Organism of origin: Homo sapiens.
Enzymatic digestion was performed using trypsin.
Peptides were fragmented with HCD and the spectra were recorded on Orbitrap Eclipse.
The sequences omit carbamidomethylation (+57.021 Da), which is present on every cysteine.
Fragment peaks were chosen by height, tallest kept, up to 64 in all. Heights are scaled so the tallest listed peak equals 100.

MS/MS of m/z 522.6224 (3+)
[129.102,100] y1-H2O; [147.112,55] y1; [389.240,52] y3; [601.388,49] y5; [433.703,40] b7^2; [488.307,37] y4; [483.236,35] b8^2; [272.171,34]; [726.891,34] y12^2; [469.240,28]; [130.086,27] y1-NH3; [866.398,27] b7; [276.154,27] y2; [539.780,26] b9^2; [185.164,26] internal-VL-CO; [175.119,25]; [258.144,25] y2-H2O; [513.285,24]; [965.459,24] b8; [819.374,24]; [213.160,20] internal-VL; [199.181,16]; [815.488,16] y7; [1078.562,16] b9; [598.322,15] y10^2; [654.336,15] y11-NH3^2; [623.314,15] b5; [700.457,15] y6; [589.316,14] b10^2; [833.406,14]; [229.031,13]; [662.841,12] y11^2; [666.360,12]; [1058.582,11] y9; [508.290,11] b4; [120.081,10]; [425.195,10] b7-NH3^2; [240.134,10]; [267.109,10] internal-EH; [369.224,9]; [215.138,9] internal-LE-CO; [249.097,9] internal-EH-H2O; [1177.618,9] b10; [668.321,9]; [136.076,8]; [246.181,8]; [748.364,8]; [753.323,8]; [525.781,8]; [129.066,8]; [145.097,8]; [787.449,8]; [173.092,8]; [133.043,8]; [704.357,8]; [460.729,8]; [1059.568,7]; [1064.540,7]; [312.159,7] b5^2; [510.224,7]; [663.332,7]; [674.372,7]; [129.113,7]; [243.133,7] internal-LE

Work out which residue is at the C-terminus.
Lysine (K).

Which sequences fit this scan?
LKEHDQDVLVLEK
Assignment confidence: 0.99

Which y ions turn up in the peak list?
y1, y2, y3, y4, y5, y6, y7, y9, y10, y11 and y12.